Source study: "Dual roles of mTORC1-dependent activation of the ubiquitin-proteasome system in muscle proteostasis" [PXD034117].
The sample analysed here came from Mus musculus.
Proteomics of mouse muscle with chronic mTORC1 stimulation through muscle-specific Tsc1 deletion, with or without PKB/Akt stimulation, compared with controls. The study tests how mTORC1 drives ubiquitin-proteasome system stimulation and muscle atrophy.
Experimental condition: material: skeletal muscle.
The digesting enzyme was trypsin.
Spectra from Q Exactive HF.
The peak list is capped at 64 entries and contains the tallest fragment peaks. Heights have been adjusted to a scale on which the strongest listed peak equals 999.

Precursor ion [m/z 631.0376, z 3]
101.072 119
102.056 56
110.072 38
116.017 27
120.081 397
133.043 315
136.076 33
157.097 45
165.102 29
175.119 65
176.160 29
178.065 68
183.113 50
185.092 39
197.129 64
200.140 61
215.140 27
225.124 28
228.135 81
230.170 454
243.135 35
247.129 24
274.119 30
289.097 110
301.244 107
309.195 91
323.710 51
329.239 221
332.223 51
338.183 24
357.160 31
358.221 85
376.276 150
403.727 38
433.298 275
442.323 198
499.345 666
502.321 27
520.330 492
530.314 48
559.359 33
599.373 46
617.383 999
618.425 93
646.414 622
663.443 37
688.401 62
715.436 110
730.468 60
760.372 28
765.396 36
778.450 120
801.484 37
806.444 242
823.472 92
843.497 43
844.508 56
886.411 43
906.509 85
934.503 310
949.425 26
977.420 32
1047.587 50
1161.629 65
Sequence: (+229.16)-VLGFC(+57.02)QLNLPSGK(+229.16), very high, 99%
PTMs: a TMT 6/10/11-plex tag on the N-terminus, carbamidomethylation on C5 and a TMT 6/10/11-plex tag on K13
Elemental formula: C80[13C]8H145N19[15N]2O22S
Backbone bonds with an ion: 12 of 12
Protein match: Sodium/potassium-transporting ATPase subunit alpha-2 (Atp1a2, Q6PIE5)
Species: Mus musculus
Precursor neutral mass: 1890.091 Da
Order not shown by the fragments: none
Assigned peaks:
101.072 119 Q immonium
102.056 56 ?
110.072 38 ?
116.017 27 ?
120.081 397 F immonium
133.043 315 C(cam) immonium
136.076 33 ?
157.097 45 internal PS-CO
165.102 29 ?
175.119 65 ?
176.160 29 ?
178.065 68 ?
183.113 50 ?
185.092 39 internal PS
197.129 64 ?
200.140 61 internal LN-CO
215.140 27 ?
225.124 28 ?
228.135 81 internal LN
230.170 454 cleaved tag
243.135 35 ?
247.129 24 ?
274.119 30 ?
289.097 110 internal C(+57.02)Q
301.244 107 a1
309.195 91 y4++
323.710 51 ?
329.239 221 b1
332.223 51 ?
338.183 24 ?
357.160 31 ?
358.221 85 ?
376.276 150 y1
403.727 38 ?
433.298 275 y2
442.323 198 b2
499.345 666 b3
502.321 27 y3-H2O
520.330 492 y3
530.314 48 ?
559.359 33 ?
599.373 46 y4-H2O
617.383 999 y4
618.425 93 ?
646.414 622 b4
663.443 37 ?
688.401 62 ?
715.436 110 ?
730.468 60 y5
760.372 28 ?
765.396 36 ?
778.450 120 a5
801.484 37 ?
806.444 242 b5
823.472 92 ?
843.497 43 ?
844.508 56 y6
886.411 43 ?
906.509 85 a6
934.503 310 b6
949.425 26 ?
977.420 32 ?
1047.587 50 b7
1161.629 65 b8